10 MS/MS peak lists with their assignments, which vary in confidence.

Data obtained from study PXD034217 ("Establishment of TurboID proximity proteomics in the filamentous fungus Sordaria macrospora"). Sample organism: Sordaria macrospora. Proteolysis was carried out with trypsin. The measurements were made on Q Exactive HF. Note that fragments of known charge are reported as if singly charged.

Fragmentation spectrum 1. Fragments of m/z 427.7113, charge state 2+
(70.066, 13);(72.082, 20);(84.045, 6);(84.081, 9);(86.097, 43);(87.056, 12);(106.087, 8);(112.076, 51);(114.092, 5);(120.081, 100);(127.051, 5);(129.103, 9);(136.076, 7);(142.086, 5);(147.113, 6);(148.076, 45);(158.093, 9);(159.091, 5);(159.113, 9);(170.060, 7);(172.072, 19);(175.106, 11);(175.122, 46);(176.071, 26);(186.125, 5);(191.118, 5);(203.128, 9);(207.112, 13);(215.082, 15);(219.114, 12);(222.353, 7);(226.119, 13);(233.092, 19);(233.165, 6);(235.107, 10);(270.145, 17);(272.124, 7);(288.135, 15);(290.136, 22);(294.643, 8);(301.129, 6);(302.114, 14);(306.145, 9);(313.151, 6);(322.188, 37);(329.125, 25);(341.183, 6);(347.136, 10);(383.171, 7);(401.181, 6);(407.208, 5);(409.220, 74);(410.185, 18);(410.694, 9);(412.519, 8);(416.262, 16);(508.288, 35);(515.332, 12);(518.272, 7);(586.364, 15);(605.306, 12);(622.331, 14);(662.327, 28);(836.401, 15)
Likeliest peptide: (fo)-FGNVSFR, strong
Modifications: formylation on the N-terminus; Molecular formula: C39H55N11O11; Backbone bonds with an ion: 6 of 6; Source protein: Serine/threonine-protein phosphatase 2A activator (SMACR_03446, A0A8S8ZVF7); Protein's organism: Sordaria macrospora; Measured neutral mass: 853.408 Da
Assigned peaks: 120.081 -> immonium F | 409.220 -> y3 | 175.122 -> y1 | 148.076 -> a1 | 322.188 -> y2 | 508.288 -> y4 | 662.327 -> y6-NH3 | 176.071 -> b1 | 329.125 -> b3-H2O | 72.082 -> immonium V | 172.072 -> GN internal | 233.092 -> b2 | 215.082 -> b2-H2O | 622.331 -> y5 | 207.112 -> SF-CO internal | 605.306 -> y5-NH3 | 87.056 -> immonium N | 235.107 -> SF internal | 347.136 -> b3 | 158.093 -> y1-NH3

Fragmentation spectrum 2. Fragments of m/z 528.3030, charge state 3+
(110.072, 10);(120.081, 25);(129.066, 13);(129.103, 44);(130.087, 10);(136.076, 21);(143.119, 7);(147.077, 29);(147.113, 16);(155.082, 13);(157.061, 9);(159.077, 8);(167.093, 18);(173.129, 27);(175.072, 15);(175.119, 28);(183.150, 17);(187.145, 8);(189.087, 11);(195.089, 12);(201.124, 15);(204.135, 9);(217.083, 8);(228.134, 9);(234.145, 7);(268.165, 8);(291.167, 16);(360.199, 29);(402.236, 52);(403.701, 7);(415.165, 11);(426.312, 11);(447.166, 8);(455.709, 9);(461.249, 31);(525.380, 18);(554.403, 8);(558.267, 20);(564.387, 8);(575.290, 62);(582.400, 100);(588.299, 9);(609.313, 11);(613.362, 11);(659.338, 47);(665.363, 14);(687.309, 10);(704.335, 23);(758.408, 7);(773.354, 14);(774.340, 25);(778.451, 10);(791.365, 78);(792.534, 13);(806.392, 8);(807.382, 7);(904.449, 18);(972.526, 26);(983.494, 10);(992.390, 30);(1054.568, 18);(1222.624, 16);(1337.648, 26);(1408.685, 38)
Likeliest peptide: KLLAVGPLSENTGQR, very strong
Modifications: none; Molecular formula: C68H119N21O22; Backbone bonds with an ion: 10 of 14; Source protein: Pyruvate carboxylase (SMACR_05967, A0A8S8ZUM7); Protein's organism: Sordaria macrospora; Measured neutral mass: 1581.887 Da; Specificity: one end was not made by the enzyme
Assigned peaks: 582.400 -> b6 | 791.365 -> y7 | 575.290 -> y5 | 461.249 -> y4 | 360.199 -> y3 | 175.119 -> y1 | 774.340 -> y7-NH3 | 704.335 -> y6 | 558.267 -> y5-NH3 | 904.449 -> y8 | 525.380 -> b5 | 773.354 -> y7-H2O | 792.534 -> b8 | 426.312 -> b4 | 983.494 -> y9-H2O | 687.309 -> y6-NH3 | 228.134 -> AVG internal | 268.165 -> GPL internal | 564.387 -> b6-H2O | 554.403 -> a6

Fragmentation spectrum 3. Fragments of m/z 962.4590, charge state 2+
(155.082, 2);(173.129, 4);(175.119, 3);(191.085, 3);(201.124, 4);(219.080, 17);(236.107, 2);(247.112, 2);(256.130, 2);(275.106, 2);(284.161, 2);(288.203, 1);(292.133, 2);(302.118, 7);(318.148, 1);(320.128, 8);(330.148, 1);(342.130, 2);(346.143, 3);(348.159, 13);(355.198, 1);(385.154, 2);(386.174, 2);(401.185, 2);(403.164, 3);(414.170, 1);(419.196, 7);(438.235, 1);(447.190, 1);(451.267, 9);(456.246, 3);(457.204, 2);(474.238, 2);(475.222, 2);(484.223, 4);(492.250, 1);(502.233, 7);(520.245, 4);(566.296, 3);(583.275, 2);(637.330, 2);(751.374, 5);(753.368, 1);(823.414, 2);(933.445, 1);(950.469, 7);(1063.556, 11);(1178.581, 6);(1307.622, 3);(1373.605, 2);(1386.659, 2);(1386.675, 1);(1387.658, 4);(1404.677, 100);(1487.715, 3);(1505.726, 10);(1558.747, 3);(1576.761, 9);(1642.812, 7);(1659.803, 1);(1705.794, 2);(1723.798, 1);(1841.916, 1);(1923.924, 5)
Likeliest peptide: TVM(ox)ATPEDLQANADYIR, very strong
Modifications: oxidation on M3; Molecular formula: C81H130N22O30S; Backbone bonds with an ion: 14 of 16; Source protein: Biotin carboxylase (SMACR_09567, A0A8S8ZG96); Protein's organism: Sordaria macrospora; Measured neutral mass: 1922.903 Da; Specificity: one end was not made by the enzyme
Assigned peaks: 1404.677 -> y12 | 219.080 -> M(ox)A internal | 348.159 -> b3 | 1063.556 -> y9 | 1505.726 -> y13 | 1576.761 -> y14 | 451.267 -> y3 | 320.128 -> M(ox)AT internal | 950.469 -> y8 | 302.118 -> M(ox)AT-H2O internal | 419.196 -> b4 | 502.233 -> b5-H2O | 1178.581 -> y10 | 751.374 -> y6 | 1923.924 -> precursor | 520.245 -> b5 | 173.129 -> a2 | 201.124 -> b2 | 1387.658 -> y12-NH3 | 175.119 -> y1 | 456.246 -> b5-CH4SO | 1307.622 -> y11 | 1558.747 -> y14-H2O | 191.085 -> M(ox)A-CO internal | 1487.715 -> y13-H2O | 566.296 -> y4 | 401.185 -> b4-H2O | 637.330 -> y5 | 342.130 -> PED internal | 583.275 -> PEDLQ internal | 1705.794 -> y15-H2O | 247.112 -> VM(ox) internal | 1386.659 -> y12-H2O | 284.161 -> b3-CH4SO | 330.148 -> b3-H2O | 492.250 -> a5 | 288.203 -> y2 | 753.368 -> y13(2+) | 355.198 -> b4-CH4SO | 318.148 -> VM(ox)A internal | 1723.798 -> y15 | 1659.803 -> y15-CH4SO | 933.445 -> y8-NH3

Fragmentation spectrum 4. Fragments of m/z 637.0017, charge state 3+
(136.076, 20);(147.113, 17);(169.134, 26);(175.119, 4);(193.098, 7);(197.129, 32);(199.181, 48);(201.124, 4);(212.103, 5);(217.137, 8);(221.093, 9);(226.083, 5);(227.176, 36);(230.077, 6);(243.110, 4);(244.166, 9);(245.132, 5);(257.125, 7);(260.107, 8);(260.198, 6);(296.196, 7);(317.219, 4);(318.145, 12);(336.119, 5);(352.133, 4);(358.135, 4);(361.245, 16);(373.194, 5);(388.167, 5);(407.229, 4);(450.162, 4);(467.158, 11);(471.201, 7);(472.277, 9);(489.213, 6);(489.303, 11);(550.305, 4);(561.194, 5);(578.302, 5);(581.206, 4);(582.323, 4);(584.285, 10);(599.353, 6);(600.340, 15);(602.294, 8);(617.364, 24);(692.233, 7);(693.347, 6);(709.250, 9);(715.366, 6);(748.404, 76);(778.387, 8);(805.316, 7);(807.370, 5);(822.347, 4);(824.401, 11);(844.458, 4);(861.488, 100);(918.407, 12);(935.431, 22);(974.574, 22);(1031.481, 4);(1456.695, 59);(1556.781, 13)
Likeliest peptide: ILMGYDNQIIMQQTLK, very strong
Modifications: none; Molecular formula: C84H141N21O25S2; Backbone bonds with an ion: 11 of 15; Source protein: Biotin carboxylase (SMACR_09567, A0A8S8ZG96); Protein's organism: Sordaria macrospora; Measured neutral mass: 1907.983 Da; Specificity: one end was not made by the enzyme
Assigned peaks: 861.488 -> y7 | 748.404 -> y6 | 199.181 -> a2 | 227.176 -> b2 | 617.364 -> y5 | 935.431 -> b8 | 974.574 -> y8 | 136.076 -> immonium Y | 147.113 -> y1 | 361.245 -> y3 | 600.340 -> y5-NH3 | 918.407 -> b8-NH3 | 489.303 -> y4 | 467.158 -> MGYD internal | 472.277 -> y4-NH3 | 221.093 -> GY internal | 260.107 -> MQ internal | 217.137 -> LM-CO internal | 257.125 -> QQ internal | 193.098 -> GY-CO internal | 599.353 -> y5-H2O | 489.213 -> MQQT internal | 230.077 -> DN internal | 260.198 -> y2 | 336.119 -> GYD internal | 578.302 -> b5 | 807.370 -> b7 | 388.167 -> MQQ internal | 245.132 -> LM internal | 373.194 -> IMQ internal | 1031.481 -> b9-NH3 | 550.305 -> a5 | 243.110 -> NQ internal | 844.458 -> y7-NH3 | 450.162 -> GYDN internal | 352.133 -> MGY internal | 358.135 -> DNQ internal

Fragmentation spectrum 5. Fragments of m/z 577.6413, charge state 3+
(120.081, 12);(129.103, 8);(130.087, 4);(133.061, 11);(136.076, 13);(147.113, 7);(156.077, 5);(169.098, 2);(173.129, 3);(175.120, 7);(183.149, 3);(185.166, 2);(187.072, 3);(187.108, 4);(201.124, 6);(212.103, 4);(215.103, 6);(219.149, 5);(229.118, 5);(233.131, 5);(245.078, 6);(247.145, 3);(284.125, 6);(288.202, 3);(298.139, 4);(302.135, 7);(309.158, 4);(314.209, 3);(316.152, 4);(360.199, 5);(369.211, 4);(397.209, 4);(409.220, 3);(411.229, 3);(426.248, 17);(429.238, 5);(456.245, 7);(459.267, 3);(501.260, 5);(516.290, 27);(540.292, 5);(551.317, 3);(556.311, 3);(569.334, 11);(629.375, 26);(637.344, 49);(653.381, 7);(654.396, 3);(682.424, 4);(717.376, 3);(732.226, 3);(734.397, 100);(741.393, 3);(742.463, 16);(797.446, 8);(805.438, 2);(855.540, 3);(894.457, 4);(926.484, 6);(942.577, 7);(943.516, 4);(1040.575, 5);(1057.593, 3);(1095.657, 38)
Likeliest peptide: (fo)-KVEAIIDEAPPNPGPR, very weak or K(fo)VEAIIDEAPPNPGPR, very weak
Same sequence; the site is what is uncertain.
Measured neutral mass: 1729.902 Da
Assigned peaks (first sequence): 734.397 -> y7 | 637.344 -> y6 | 426.248 -> y4 | 569.334 -> b5 | 797.446 -> b7 | 129.103 -> a1 | 175.120 -> y1 | 456.245 -> b4 | 245.078 -> DE internal | 201.124 -> VE-CO internal | 926.484 -> b8 | 229.118 -> VE internal | 540.292 -> y5 | 309.158 -> PPN internal | 682.424 -> b6 | 298.139 -> EAP internal | 212.103 -> PN internal | 409.220 -> y4-NH3 | 551.317 -> b5-H2O | 717.376 -> y7-NH3 | 805.438 -> y8 | 169.098 -> AP internal

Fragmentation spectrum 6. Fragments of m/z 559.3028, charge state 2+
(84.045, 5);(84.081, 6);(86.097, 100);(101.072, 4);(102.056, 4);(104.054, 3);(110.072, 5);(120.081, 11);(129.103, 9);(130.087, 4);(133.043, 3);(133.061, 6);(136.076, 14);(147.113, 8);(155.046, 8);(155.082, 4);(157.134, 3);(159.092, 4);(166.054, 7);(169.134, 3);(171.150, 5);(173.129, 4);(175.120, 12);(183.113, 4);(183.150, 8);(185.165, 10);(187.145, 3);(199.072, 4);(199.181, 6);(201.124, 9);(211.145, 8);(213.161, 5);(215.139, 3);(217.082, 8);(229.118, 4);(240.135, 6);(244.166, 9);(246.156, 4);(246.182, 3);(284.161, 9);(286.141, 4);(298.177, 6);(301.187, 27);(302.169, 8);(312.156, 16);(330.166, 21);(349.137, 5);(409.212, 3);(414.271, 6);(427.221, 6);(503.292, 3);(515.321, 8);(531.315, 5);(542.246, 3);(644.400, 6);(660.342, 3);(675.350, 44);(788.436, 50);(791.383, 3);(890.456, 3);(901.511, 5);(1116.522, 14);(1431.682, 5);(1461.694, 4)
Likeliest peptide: TS(fo)IIC(cam)TIGPK, weak or (fo)-TSIIC(cam)TIGPK, very weak or T(fo)SIIC(cam)TIGPK, very weak
Same sequence; the site is what is uncertain.
Source protein: Pyruvate kinase (SMACR_04927, A0A8S8ZME6); Protein's organism: Sordaria macrospora; Measured neutral mass: 1116.591 Da
Assigned peaks (first sequence): 86.097 -> immonium L/I | 788.436 -> y7 | 675.350 -> y6 | 301.187 -> y3 | 330.166 -> b3 | 312.156 -> b3-H2O | 244.166 -> y2 | 284.161 -> y3-NH3 | 201.124 -> S(fo)I-CO internal | 129.103 -> y1-H2O | 217.082 -> b2 | 302.169 -> a3 | 147.113 -> y1 | 515.321 -> y5 | 414.271 -> y4 | 84.081 -> immonium K-NH3 | 901.511 -> y8 | 199.072 -> b2-H2O | 229.118 -> S(fo)I internal | 155.082 -> GP internal | 130.087 -> y1-NH3 | 187.145 -> TI-CO internal | 215.139 -> TI internal | 133.043 -> immonium C(cam)

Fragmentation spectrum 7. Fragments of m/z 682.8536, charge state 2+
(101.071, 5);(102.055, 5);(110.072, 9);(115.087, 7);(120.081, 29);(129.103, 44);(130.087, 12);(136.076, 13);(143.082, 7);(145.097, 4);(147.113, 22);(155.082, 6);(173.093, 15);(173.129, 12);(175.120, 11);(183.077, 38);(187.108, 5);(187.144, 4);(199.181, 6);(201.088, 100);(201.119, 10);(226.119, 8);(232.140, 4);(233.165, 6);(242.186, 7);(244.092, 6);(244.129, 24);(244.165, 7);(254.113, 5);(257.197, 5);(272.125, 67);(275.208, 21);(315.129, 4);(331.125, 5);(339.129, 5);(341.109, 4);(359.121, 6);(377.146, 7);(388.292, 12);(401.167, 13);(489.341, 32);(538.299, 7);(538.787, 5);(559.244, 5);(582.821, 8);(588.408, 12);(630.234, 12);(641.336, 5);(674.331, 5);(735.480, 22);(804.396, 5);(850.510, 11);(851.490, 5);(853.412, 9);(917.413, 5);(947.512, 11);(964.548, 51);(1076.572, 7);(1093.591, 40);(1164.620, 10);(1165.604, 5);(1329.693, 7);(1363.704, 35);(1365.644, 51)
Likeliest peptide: (fo)-TAAENDFVTLKK, strong or T(fo)AAENDFVTLKK, very weak
Same sequence; the site is what is uncertain.
Modifications: formylation on the N-terminus; Molecular formula: C60H97N15O21; Backbone bonds with an ion: 10 of 11; Source protein: Keratin, type II cytoskeletal 2 epidermal (KRT2, P35908); Protein's organism: Homo sapiens; Measured neutral mass: 1363.693 Da
Assigned peaks (first sequence): 201.088 -> b2 | 272.125 -> b3 | 964.548 -> y8 | 129.103 -> y1-H2O | 1093.591 -> y9 | 183.077 -> b2-H2O | 489.341 -> y4 | 120.081 -> immonium F | 244.129 -> a3 | 147.113 -> y1 | 735.480 -> y6 | 275.208 -> y2 | 173.093 -> a2 | 401.167 -> b4 | 388.292 -> y3 | 588.408 -> y5 | 630.234 -> b6 | 130.087 -> y1-NH3 | 850.510 -> y7 | 947.512 -> y8-NH3 | 1164.620 -> y10 | 582.821 -> y10(2+) | 377.146 -> NDF internal | 538.299 -> y9-H2O(2+) | 115.087 -> AA-CO internal | 1076.572 -> y9-NH3 | 143.082 -> AA internal | 242.186 -> LK internal | 244.092 -> EN internal | 359.121 -> END internal | 102.055 -> a1 | 257.197 -> y2-H2O | 538.787 -> y9-NH3(2+) | 254.113 -> b3-H2O | 341.109 -> END-H2O internal | 315.129 -> AEN internal

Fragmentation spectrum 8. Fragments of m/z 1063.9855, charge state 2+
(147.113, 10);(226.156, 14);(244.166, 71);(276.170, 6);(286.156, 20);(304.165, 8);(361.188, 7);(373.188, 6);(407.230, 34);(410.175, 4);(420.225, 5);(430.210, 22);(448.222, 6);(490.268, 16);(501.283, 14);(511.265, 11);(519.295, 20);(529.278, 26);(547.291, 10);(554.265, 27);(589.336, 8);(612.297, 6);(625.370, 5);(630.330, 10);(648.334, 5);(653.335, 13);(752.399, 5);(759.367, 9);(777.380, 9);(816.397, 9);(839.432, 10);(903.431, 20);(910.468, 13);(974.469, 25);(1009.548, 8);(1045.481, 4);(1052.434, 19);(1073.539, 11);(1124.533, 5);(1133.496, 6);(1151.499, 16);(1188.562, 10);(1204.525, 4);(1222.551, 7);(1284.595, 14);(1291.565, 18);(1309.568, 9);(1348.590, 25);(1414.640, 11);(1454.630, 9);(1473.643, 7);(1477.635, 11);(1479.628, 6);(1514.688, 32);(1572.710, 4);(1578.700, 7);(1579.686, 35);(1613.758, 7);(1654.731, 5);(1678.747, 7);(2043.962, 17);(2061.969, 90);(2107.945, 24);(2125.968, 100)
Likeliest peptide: KFSSVTEC(cam)DVASYVM(ox)YPK, moderate
Measured neutral mass: 2125.956 Da
Assigned peaks: 244.166 -> y2 | 407.230 -> y3 | 1514.688 -> y13-CH4SO | 554.265 -> y4 | 974.469 -> y8 | 1348.590 -> y11 | 903.431 -> y7 | 490.268 -> y4-CH4SO | 1284.595 -> y11-CH4SO | 226.156 -> y2-H2O | 653.335 -> y5 | 910.468 -> y8-CH4SO | 1073.539 -> y9 | 1477.635 -> y12 | 1188.562 -> y10 | 147.113 -> y1 | 839.432 -> y7-CH4SO | 816.397 -> y6 | 589.336 -> y5-CH4SO | 1613.758 -> y14-CH4SO | 276.170 -> b2 | 752.399 -> y6-CH4SO | 410.175 -> YVM(ox) internal

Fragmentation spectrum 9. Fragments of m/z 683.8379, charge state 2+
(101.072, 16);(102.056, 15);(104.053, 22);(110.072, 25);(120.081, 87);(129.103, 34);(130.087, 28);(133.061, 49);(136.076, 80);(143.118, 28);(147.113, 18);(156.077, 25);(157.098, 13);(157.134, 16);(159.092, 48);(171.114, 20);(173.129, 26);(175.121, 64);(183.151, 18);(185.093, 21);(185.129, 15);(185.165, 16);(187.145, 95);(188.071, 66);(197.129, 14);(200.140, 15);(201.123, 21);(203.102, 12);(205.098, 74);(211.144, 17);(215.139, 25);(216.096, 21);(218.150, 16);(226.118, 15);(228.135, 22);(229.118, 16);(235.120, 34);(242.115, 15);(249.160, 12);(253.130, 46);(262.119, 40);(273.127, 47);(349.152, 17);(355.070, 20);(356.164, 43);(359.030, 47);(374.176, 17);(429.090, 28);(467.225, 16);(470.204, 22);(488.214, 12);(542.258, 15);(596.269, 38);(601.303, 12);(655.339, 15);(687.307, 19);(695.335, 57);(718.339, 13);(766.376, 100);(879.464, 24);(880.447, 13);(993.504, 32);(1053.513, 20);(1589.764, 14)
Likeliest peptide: (fo)-MLTNLAVEYER, strong
Modifications: formylation on the N-terminus; Molecular formula: C59H95N15O20S; Backbone bonds with an ion: 8 of 10; Source protein: CRAL-TRIO domain-containing protein (SMACR_03703, A0A8S9A4I2); Protein's organism: Sordaria macrospora; Measured neutral mass: 1365.661 Da
Assigned peaks: 766.376 -> y6 | 136.076 -> immonium Y | 175.121 -> y1 | 695.335 -> y5 | 273.127 -> b2 | 356.164 -> b3-H2O | 596.269 -> y4 | 993.504 -> y8 | 879.464 -> y7 | 470.204 -> b4-H2O | 104.053 -> immonium M | 374.176 -> b3 | 467.225 -> y3 | 102.056 -> immonium E | 601.303 -> b5 | 488.214 -> b4

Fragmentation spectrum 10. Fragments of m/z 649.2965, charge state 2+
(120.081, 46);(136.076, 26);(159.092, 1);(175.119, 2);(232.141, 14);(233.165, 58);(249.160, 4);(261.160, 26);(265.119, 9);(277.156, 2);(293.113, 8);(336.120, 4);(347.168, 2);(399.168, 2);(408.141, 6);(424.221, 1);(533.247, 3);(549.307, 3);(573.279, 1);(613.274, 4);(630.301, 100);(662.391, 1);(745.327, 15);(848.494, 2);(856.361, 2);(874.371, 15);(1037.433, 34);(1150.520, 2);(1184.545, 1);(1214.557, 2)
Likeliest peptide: FLYEDPWD(cam)R, moderate
Measured neutral mass: 1296.578 Da
Assigned peaks: 630.301 -> y4 | 233.165 -> a2 | 120.081 -> immonium F | 1037.433 -> y7 | 261.160 -> b2 | 136.076 -> immonium Y | 874.371 -> y6 | 745.327 -> y5 | 265.119 -> YE-CO internal | 293.113 -> YE internal | 408.141 -> YED internal | 249.160 -> LY-CO internal | 613.274 -> y4-NH3 | 533.247 -> y3 | 175.119 -> y1 | 347.168 -> y2 | 1150.520 -> y8 | 277.156 -> LY internal | 856.361 -> y6-H2O | 399.168 -> DPW internal | 159.092 -> immonium W | 424.221 -> b3